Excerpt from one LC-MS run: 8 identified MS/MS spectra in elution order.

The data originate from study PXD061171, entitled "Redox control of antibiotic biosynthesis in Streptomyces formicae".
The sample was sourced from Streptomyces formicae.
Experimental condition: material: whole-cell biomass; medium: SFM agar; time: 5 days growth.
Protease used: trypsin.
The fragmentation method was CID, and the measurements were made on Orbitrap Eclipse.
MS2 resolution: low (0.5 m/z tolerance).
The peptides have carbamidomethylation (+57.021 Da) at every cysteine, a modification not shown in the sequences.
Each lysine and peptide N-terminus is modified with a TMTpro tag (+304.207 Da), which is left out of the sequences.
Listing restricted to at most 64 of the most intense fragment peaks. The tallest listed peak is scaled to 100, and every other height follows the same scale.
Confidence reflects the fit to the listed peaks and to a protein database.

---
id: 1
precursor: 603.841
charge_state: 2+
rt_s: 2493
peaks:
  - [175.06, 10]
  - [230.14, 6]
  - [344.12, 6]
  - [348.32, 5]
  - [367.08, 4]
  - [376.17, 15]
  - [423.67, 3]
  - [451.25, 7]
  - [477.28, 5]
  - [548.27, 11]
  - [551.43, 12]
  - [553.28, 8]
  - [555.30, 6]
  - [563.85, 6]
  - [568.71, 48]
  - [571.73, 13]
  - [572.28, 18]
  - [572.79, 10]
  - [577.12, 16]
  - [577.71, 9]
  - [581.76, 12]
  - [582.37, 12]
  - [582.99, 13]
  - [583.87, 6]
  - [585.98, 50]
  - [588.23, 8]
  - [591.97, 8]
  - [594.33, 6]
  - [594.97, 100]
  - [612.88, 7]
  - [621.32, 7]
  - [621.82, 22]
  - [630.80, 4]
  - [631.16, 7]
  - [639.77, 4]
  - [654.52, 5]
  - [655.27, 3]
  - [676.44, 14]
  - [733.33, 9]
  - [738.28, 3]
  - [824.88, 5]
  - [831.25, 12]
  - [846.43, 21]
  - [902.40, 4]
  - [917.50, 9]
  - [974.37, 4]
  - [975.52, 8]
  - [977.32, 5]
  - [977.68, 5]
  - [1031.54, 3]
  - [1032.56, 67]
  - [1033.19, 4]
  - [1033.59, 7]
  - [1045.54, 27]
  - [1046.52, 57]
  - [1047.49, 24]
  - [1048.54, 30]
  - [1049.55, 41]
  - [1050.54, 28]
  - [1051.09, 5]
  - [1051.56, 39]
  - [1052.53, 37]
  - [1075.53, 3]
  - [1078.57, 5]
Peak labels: 175.06: y1 | 831.25: y8 | 376.17: b1 | 477.28: b2 | 548.27: b3 | 676.44: b4 | 733.33: b5 | 846.43: b6 | 917.50: b7 | 1032.56: b8 | 344.12: y3-NH3 | 348.32: a1 | 594.97: parent-H2O++
Plausible peptides:
1) ATAQGLADR	confident, 99%

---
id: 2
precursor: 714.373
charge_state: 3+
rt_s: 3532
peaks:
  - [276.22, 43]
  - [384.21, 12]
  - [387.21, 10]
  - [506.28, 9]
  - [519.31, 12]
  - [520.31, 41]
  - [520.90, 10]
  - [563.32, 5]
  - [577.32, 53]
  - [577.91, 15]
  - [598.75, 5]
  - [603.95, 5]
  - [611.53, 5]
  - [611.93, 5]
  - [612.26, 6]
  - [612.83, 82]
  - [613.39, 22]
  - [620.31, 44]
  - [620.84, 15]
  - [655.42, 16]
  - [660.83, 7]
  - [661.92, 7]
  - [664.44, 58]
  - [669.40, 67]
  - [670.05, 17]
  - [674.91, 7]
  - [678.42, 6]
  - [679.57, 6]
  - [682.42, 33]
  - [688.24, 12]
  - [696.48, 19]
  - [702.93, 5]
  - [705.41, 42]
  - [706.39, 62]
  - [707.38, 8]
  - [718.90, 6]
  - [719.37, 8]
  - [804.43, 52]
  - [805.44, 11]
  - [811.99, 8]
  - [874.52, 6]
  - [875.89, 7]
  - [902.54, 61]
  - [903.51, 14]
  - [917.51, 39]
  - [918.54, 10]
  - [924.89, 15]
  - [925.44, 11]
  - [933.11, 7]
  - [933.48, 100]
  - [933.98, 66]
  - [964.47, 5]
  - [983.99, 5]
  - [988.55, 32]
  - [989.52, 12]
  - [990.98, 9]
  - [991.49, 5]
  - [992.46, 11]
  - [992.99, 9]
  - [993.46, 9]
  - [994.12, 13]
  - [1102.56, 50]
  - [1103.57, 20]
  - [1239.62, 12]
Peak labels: 276.22: y2 | 519.31: y4 | 705.41: y5 | 804.43: y6 | 917.51: y7 | 988.55: y8 | 1102.56: y9 | 1239.62: y10 | 620.31: y10++ | 670.05: y11++ | 520.31: b2 | 706.39: b4 | 902.54: b6 | 612.83: b9++ | 669.40: b10++ | 719.37: b11++ | 875.89: b13++ | 933.48: b14++ | 983.99: b15++ | 611.53: y10-H2O++ | 603.95: b9-H2O++ | 678.42: a4 | 874.52: a6 | 577.32: b3 or b8++ | 688.24: y5-NH3 or b4-H2O | 707.38: b4 isotope | 805.44: y6 isotope | 903.51: b6 isotope | 918.54: y7 isotope | 989.52: y8 isotope | 1103.57: y9 isotope
Plausible peptides:
1) NTGEPVHNAIVWQDTR	confident, 99%

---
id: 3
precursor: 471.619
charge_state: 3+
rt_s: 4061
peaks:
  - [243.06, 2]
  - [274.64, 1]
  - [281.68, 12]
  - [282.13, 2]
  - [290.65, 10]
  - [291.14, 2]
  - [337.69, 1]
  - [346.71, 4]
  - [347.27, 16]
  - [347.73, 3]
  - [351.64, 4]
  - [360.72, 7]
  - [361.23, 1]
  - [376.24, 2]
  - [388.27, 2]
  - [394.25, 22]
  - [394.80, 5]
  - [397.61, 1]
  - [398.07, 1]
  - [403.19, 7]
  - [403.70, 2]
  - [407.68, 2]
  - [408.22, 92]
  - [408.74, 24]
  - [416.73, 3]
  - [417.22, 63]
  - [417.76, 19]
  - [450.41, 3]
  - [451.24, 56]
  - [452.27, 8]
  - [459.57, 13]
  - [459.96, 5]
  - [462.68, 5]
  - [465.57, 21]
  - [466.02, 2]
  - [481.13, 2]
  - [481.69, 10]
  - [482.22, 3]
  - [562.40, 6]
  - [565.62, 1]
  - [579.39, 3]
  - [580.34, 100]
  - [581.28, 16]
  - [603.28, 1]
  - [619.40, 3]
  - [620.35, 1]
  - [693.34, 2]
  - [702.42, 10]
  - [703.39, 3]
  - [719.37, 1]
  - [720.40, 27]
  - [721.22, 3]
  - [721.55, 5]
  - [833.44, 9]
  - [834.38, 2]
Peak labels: 451.24: y1 | 580.34: y2 | 290.65: y2++ | 347.27: y3++ | 376.24: b1 | 619.40: b3 | 720.40: b4 | 360.72: b4++ | 833.44: b5 | 417.22: b5++ | 481.69: b6++ | 702.42: b4-H2O | 351.64: b4-H2O++ | 408.22: b5-H2O++ | 281.68: b2++ or y2-H2O++ | 465.57: parent-H2O+++ | 452.27: y1 isotope | 581.28: y2 isotope | 620.35: b3 isotope | 703.39: b4-H2O isotope | 721.22: b4 isotope | 834.38: b5 isotope
Plausible peptides:
1) AWGTIEK	confident, 99%

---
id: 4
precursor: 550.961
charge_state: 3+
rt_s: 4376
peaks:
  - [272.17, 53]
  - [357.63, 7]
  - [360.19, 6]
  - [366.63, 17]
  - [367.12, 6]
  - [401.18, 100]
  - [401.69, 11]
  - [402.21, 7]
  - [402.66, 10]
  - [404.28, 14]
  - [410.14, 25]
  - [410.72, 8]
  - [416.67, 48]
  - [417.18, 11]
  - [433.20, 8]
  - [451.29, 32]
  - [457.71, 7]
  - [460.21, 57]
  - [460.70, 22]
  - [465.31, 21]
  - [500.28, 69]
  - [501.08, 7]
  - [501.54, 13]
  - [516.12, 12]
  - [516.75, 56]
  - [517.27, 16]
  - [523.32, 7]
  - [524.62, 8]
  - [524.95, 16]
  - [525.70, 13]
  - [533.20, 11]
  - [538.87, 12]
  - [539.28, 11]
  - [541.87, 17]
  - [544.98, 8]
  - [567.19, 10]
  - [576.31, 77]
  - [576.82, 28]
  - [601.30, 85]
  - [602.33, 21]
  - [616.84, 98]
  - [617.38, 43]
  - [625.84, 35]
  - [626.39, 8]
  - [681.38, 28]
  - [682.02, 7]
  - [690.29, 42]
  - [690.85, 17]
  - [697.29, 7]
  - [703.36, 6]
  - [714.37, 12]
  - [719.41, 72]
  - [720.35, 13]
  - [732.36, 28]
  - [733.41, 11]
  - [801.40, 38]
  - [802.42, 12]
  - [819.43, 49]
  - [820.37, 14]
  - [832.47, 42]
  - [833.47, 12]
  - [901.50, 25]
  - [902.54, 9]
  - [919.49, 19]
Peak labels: 272.17: y2 | 401.18: y3 | 500.28: y4 | 601.30: y5 | 732.36: y6 | 366.63: y6++ | 819.43: y7 | 410.14: y7++ | 719.41: b4 | 360.19: b4++ | 832.47: b5 | 919.49: b6 | 460.21: b6++ | 625.84: b9++ | 690.29: b10++ | 714.37: y6-H2O | 357.63: y6-H2O++ | 457.71: y8-H2O++ | 901.50: b6-H2O | 451.29: b6-H2O++ | 516.75: b7-H2O++ | 616.84: b9-H2O++ | 681.38: b10-H2O++ | 576.31: b8++ or a3 | 544.98: parent-H2O+++ | 602.33: y5 isotope | 720.35: b4 isotope | 733.41: y6 isotope | 820.37: y7 isotope | 833.47: b5 isotope | 902.54: b6-H2O isotope
Plausible peptides:
1) AIDDISMTVEPR	confident, 99%

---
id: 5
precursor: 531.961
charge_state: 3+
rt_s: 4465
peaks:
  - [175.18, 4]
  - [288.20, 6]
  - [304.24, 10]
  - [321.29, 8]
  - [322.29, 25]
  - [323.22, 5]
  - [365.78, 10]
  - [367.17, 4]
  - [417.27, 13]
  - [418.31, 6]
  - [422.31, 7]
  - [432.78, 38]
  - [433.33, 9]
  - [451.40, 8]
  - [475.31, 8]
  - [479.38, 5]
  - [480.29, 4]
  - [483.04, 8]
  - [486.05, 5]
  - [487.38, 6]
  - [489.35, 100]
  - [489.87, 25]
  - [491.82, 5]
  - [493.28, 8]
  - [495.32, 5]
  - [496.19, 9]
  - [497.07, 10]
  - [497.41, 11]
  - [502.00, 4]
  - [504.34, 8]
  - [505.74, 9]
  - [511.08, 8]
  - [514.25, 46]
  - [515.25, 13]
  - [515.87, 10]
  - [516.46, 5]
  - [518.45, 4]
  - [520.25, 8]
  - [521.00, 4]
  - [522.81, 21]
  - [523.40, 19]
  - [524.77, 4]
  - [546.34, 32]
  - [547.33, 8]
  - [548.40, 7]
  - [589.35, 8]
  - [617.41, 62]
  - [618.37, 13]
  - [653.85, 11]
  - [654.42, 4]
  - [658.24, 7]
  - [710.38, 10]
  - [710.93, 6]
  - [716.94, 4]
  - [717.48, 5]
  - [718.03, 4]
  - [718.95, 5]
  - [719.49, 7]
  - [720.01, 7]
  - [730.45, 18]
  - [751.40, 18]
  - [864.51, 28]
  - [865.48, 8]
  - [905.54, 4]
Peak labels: 175.18: y1 | 288.20: y2 | 417.27: y3 | 546.34: y4 | 617.41: y5 | 730.45: y6 | 365.78: y6++ | 422.31: y7++ | 751.40: b4 | 864.51: b5 | 432.78: b5++ | 489.35: b6++ | 589.35: b8++ | 653.85: b9++ | 710.38: b10++ | 515.87: b7-H2O++ | 547.33: y4 isotope | 618.37: y5 isotope | 865.48: b5 isotope
Plausible peptides:
1) ETSELIAEELR	confident, 99%

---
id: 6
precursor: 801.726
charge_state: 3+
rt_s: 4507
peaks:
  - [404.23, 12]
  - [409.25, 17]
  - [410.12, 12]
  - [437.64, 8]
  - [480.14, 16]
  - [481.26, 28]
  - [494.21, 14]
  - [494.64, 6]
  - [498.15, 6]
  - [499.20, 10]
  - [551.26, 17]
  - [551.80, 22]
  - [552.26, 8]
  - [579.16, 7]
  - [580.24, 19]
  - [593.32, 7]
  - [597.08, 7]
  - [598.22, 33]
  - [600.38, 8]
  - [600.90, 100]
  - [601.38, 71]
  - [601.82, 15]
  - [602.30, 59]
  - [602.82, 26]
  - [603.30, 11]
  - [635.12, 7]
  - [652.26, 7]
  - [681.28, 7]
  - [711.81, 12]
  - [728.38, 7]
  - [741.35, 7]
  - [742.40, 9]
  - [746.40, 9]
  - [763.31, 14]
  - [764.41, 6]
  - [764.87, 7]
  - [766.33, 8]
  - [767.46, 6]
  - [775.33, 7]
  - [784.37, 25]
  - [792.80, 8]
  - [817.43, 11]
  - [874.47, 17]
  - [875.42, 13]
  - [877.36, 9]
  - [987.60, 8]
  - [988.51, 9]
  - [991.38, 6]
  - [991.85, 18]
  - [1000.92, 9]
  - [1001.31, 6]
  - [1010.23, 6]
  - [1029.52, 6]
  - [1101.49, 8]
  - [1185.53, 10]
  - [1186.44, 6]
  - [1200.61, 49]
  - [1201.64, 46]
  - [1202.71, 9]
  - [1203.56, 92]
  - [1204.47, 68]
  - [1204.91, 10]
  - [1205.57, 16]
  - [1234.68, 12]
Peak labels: 404.23: y4 | 763.31: y7 | 1203.56: y11 | 746.40: b3 | 817.43: b4 | 874.47: b5 | 987.60: b6 | 1101.49: b7 | 1200.61: b8 | 600.90: b8++ | 1000.92: b15++ | 593.32: y11-H2O++ | 728.38: b3-H2O | 494.21: y9-H2O++ or b6++ | 1201.64: b8 isotope | 1204.47: y11 isotope
Plausible peptides:
1) DYYAGLNVPTEIETEGDGR	probable, 90%

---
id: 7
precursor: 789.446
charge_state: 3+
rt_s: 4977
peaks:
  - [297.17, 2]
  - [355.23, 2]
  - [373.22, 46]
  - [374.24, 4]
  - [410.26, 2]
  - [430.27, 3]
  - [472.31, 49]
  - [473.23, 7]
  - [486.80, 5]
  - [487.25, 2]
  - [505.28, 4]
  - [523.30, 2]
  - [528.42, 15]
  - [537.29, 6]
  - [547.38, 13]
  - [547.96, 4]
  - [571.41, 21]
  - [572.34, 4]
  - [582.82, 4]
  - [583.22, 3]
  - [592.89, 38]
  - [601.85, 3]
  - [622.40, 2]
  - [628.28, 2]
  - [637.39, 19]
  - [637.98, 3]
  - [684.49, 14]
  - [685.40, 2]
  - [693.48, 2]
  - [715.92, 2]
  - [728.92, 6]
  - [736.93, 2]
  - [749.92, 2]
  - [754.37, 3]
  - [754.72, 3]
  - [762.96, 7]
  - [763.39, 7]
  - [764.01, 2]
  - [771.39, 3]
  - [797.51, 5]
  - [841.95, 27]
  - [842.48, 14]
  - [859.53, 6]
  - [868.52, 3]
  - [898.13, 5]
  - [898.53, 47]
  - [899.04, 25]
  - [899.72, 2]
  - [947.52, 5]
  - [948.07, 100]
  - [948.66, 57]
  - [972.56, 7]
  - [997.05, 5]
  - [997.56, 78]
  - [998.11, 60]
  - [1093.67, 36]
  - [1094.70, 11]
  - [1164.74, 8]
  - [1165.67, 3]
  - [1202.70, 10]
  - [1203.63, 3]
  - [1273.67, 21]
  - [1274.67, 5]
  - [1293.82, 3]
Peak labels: 373.22: y3 | 472.31: y4 | 571.41: y5 | 684.49: y6 | 797.51: y7 | 868.52: y8 | 1093.67: y10 | 547.38: y10++ | 1164.74: y11 | 582.82: y11++ | 1293.82: y12 | 754.37: y14++ | 505.28: b2 | 859.53: b5 | 972.56: b6 | 1202.70: b8 | 1273.67: b9 | 637.39: b9++ | 749.92: b11++ | 841.95: b13++ | 898.53: b14++ | 948.07: b15++ | 997.56: b16++ | 374.24: y3 isotope | 473.23: y4 isotope | 572.34: y5 isotope | 685.40: y6 isotope | 1094.70: y10 isotope | 1165.67: y11 isotope | 1203.63: b8 isotope | 1274.67: b9 isotope
Plausible peptides:
1) AEPEQLTEAPQALIVVPTR	confident, 99%

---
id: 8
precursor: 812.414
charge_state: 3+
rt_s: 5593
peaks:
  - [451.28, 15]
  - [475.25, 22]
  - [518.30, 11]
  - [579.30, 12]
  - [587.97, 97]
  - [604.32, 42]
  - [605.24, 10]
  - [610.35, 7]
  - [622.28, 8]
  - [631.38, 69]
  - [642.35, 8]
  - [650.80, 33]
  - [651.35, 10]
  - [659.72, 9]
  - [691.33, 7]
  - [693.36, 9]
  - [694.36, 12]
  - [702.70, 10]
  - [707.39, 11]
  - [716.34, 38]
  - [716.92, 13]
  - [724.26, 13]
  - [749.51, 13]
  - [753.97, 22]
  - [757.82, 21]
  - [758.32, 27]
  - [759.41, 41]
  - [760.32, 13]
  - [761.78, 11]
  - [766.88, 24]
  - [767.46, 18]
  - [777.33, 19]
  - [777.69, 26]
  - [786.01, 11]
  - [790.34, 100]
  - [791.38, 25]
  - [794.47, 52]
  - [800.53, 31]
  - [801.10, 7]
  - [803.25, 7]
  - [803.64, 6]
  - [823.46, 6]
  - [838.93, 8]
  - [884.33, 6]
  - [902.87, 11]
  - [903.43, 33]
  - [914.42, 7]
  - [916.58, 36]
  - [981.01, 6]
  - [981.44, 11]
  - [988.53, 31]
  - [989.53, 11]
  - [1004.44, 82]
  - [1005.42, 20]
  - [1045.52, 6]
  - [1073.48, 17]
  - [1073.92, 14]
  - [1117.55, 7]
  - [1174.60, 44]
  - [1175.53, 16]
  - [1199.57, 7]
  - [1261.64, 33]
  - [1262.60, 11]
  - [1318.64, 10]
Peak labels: 475.25: y4 | 604.32: y5 | 790.34: y6 | 903.43: y7 | 1004.44: y8 | 1117.55: y9 | 587.97: y10++ | 724.26: y12++ | 838.93: y14++ | 902.87: y15++ | 518.30: b2 | 759.41: b4 | 988.53: b6 | 1318.64: b9 | 659.72: b9++ | 716.34: b10++ | 766.88: b11++ | 823.46: b12++ | 916.58: b13++ | 981.01: b14++ | 1073.48: b16++ | 650.80: b9-H2O++ | 707.39: b10-H2O++ | 631.38: b3 or y11++ | 1174.60: y10 or b7 | 1261.64: y11 or b8 | 605.24: y5 isotope | 760.32: b4 isotope | 791.38: y6 isotope | 989.53: b6 isotope | 1005.42: y8 isotope
Plausible peptides:
1) NVLQDNWSGITLWENADR	confident, 99%